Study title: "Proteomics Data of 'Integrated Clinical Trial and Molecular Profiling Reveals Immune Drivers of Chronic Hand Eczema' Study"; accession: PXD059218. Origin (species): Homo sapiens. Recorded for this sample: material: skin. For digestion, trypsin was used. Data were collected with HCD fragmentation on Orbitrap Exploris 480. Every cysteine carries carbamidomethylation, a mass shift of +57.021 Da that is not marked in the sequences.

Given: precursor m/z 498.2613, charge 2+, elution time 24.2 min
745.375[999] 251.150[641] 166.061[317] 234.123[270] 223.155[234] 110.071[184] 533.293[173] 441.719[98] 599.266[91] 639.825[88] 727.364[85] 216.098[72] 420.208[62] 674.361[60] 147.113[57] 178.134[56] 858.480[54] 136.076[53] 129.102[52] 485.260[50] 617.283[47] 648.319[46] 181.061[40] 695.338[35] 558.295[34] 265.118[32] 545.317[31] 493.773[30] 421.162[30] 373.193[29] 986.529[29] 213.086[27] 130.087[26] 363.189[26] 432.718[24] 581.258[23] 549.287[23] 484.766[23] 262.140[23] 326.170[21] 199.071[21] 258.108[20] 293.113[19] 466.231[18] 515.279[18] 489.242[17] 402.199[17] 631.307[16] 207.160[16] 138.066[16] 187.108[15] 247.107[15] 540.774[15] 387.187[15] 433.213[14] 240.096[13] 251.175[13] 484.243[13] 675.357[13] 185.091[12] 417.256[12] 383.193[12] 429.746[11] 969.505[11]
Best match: LHPDLGTDK
How sure: 99%
Mods: none; Elemental formula: C43H70N12O15; Calculated monoisotopic mass: 994.5084 Da; Error: -0.3 ppm; Share of listed intensity explained: 64%; Bond coverage: 8 of 8; Protein's organism: Homo sapiens; Peptide ends: one end was not made by the enzyme
Matched peaks: y1+ (147.11); y2+ (262.14); y3+ (363.19); y4+ (420.21); y5+ (533.29); y6+ (648.32); y7+ (745.38); y7++ (373.19); y8++ (441.72); b2+ (251.15); y1-H2O+ (129.10); y1-NH3+ (130.09); y4-H2O+ (402.20); y5-H2O+ (515.28); y7-H2O+ (727.36); y8-H2O++ (432.72); a2+ (223.16); int. PD-CO (185.09); int. PD (213.09); int. PDL (326.17); int. PDLG (383.19); int. DLGT (387.19); int. PDLGT (484.24); int. PDLGTD (599.27); imm(H) (110.07)